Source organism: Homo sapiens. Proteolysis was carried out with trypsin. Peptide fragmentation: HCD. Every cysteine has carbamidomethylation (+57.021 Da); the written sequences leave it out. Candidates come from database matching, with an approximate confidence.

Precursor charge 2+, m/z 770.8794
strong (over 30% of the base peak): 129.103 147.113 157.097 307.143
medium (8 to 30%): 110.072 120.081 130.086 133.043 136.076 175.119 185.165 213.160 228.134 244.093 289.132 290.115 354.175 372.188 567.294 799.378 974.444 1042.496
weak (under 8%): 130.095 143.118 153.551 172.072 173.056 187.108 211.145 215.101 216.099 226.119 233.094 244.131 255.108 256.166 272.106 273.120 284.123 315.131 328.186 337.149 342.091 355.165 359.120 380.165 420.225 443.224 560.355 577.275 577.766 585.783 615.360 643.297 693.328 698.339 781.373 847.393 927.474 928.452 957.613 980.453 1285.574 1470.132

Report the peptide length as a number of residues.
The peptide is 12 residues long.

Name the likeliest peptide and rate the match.
[Carbamyl]-LVDQDKTMFICK (confidence 99%)

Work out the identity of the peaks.
immonium F	120.081
a1	129.103
y1-NH3	130.086
immonium C(cam)	133.043
y1	147.113
b1	157.097
internal VD-CO	187.108
internal VD	215.101
internal DQ-CO	216.099
internal TM	233.094
internal DQ	244.093
b2	256.166
y2-H2O	289.132
y2-NH3	290.115
y2	307.143
internal DQD	359.120
internal QDK	372.188
internal TMF	380.165
y3	420.225
y4	567.294
y9-NH3(2+)	577.275
y9(2+)	585.783
y10(2+)	643.297
y5	698.339
y6-H2O	781.373
y6	799.378
y7	927.474
b8	974.444
y8	1042.496
y10	1285.574

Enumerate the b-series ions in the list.
b1, b2 and b8.

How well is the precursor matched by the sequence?
Taking 770.8785 as the calculated m/z, the error equals +1.1 ppm.

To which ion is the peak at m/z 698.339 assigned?
At m/z 698.339 the ion is y5, which denotes the last 5 residues (MFICK), charge 1+.